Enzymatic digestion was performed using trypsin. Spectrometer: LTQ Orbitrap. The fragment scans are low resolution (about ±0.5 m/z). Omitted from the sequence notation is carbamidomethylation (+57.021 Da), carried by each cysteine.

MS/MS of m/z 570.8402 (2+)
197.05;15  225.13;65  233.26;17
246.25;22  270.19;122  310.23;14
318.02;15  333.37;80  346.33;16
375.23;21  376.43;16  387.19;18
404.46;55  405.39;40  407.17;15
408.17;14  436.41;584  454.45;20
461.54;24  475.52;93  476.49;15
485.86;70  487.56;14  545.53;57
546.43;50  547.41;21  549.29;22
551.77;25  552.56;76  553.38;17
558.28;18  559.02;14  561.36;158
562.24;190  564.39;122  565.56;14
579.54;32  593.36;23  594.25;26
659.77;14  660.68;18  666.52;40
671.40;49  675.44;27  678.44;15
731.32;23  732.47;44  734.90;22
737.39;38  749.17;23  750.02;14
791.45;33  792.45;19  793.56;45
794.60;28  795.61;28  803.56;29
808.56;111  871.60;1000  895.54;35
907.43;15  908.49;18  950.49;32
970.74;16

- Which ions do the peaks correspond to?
  246.25: y2
333.37: y3
404.46: y4
475.52: y5
675.44: y7
871.60: y9
436.41: y9 2+
485.86: y10 2+
270.19: b3
579.54: b6
666.52: b7
737.39: b8
808.56: b9
895.54: b10
561.36: b6-H2O
476.49: y5 M+1

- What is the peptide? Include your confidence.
  GLVPVLSAASAR (confidence 0.99)

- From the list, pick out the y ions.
  y2, y3, y4, y5, y7, y9 and y10.